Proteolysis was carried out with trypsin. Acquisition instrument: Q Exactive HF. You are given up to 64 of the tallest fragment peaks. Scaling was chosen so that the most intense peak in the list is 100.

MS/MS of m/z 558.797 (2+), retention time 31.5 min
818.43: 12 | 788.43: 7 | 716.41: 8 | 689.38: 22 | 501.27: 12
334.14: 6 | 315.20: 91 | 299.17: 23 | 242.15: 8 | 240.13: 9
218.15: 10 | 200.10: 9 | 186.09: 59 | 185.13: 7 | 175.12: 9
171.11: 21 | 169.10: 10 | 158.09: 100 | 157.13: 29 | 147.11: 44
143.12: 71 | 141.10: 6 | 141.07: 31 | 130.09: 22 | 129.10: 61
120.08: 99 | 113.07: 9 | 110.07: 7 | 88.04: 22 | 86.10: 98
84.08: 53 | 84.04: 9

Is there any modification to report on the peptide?
Nope.

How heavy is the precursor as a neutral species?
Take the m/z, subtract 1.00728, multiply what remains by 2, and you get 1115.579 Da.

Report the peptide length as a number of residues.
The peptide has 11 residues.

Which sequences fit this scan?
NALESSSLPAK
Probability: 0.99
Not ruled out: n/a

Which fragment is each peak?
{"immonium E-H2O": 84.04, "immonium K-NH3": 84.08, "immonium L/I": 86.10, "y1-H2O": 129.10, "y1-NH3": 130.09, "internal PA-CO": 141.10, "y1": 147.11, "internal AL-CO": 157.13, "a2": 158.09, "internal PA": 169.10, "internal AL": 185.13, "b2": 186.09, "y2": 218.15, "b3": 299.17, "y3": 315.20, "y7": 689.38, "y8": 818.43}

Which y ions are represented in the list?
y1, y2, y3, y7 and y8.

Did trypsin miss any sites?
Missed sites: 0.

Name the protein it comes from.
DNA topoisomerase (ATP-hydrolyzing) (DC432_12985, A0A2T7W4A9, Microbacterium testaceum), residues 441 to 451; it is shared, with other genes numbering 2.

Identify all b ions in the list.
b2 and b3.